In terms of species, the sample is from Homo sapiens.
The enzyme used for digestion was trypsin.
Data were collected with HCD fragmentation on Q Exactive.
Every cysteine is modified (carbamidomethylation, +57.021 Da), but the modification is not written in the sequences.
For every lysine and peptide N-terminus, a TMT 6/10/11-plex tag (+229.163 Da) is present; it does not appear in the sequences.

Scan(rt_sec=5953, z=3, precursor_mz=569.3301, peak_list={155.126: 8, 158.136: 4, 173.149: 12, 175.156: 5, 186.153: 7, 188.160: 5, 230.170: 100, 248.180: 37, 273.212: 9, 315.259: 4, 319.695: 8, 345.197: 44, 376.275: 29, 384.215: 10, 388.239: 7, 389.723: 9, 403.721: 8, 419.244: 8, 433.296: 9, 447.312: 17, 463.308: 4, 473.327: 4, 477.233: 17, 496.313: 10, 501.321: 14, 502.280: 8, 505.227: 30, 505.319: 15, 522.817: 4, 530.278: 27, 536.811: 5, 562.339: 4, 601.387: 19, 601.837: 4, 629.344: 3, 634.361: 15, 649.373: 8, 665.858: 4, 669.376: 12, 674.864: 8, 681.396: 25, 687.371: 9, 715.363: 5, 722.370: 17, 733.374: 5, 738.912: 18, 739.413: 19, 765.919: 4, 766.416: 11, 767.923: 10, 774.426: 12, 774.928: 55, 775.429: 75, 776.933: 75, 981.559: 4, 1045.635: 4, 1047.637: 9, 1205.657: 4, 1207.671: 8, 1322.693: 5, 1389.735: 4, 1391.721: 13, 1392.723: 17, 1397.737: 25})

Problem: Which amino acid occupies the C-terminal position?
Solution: Lysine, K.

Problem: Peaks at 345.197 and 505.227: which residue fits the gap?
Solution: Observed difference: 160.030. Matching residue: cysteine (C) with carbamidomethylation. Residue mass: 160.031.

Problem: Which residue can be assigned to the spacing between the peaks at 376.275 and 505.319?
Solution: Observed 129.044, residue mass 129.043, matched to glutamate (E).

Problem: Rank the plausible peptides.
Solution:
1. DCPIKEEK | 99%

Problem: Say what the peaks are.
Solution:
230.170	whole tag
345.197	b1
376.275	y1
477.233	a2
496.313	y4++
505.227	b2
505.319	y2
536.811	b5++
601.387	y6++
634.361	y3
665.858	b7++
681.396	y7++
687.371	a4
715.363	b4

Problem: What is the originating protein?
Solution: Tyrosine-protein phosphatase non-receptor type 1 (PTPN1, P18031), residues 343 to 350.

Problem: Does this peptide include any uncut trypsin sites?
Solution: Cleavage was missed after K5, for a total of 1.

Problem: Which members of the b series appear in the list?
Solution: b1, b2, b4, b5 and b7.

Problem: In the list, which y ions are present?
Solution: y1, y2, y3, y4, y6 and y7.